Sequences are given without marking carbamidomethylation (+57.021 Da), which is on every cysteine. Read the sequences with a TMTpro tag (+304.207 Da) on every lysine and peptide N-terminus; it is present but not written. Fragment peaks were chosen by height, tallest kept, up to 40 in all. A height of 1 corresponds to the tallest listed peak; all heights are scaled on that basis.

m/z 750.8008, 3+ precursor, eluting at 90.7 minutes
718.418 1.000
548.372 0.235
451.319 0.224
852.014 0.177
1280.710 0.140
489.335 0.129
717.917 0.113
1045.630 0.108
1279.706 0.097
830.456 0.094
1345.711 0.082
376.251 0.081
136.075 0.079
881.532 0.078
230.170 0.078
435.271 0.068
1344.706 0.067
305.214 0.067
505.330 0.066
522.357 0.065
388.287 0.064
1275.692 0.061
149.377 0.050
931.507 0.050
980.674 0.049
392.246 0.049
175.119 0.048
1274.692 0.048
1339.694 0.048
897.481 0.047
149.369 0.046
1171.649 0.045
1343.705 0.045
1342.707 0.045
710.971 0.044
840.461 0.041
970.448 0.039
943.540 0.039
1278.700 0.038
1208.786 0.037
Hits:
* ALPEDLVEVKPK, 0.99
Elemental formula: C85[13C]21H179N17[15N]6O28; Calculated monoisotopic mass: 2249.3817 Da; Precursor mass error: -0.5 ppm; Intensity explained: 33%; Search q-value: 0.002; Protein match: Plastin-3 (PLS3, P13797); Protein positions: 602-613; Taxon: Homo sapiens; Residues the ladder does not order: P3-D5
Labelled peaks:
* 305.21 = tag ion
* 376.25 = b1
* 451.32 = y1
* 489.34 = b2
* 548.37 = y2
* 710.97 = y7²⁺
* 830.46 = b5
* 852.01 = b10²⁺
* 881.53 = y10²⁺
* 943.54 = b6
* 980.67 = y3
* 1171.65 = b8
* 1208.79 = y5

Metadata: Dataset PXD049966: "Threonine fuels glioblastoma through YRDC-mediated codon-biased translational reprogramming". The sample derives from Homo sapiens. Sample conditions: strain: GSC456; material: glioblastoma stem cells; health: glioblastoma; fraction: 04. Digestion of the proteins employed trypsin. Tandem mass spectra were obtained on Orbitrap Fusion Lumos by means of HCD fragmentation.